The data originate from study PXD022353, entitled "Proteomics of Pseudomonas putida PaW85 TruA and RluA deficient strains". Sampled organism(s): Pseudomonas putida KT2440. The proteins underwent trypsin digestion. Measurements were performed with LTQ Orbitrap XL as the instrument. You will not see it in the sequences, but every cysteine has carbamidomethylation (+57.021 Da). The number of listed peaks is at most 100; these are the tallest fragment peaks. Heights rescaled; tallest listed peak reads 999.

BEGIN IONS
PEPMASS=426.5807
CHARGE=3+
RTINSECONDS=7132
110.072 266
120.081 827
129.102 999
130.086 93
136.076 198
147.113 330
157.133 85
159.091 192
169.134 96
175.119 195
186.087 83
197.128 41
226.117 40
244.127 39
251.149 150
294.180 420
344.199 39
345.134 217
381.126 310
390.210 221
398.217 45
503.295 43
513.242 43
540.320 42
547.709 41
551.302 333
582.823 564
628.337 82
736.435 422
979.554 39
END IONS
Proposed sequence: IGQDKPVFVFK
Certainty: 99%
PTMs: none
Molecular formula: C62H96N14O15
Theoretical neutral mass: 1276.7180 Da
Error: +1.8 ppm
Explained intensity: 61%
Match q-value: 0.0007
Observed mass: 1276.720 Da
Residues the ladder does not order: G2-Q3, D4-K5, P6-V7
Ions assigned: imm F at 120.081, y_1-18 at 129.102, y_1-17 at 130.086, y_1 at 147.113, internal GQ at 186.087, y_3^2 at 197.128, internal DK at 244.127, y_2 at 294.180, internal PVF at 344.199, y_4 at 540.320, y_10^2 at 582.823, y_6 at 736.435, y_8 at 979.554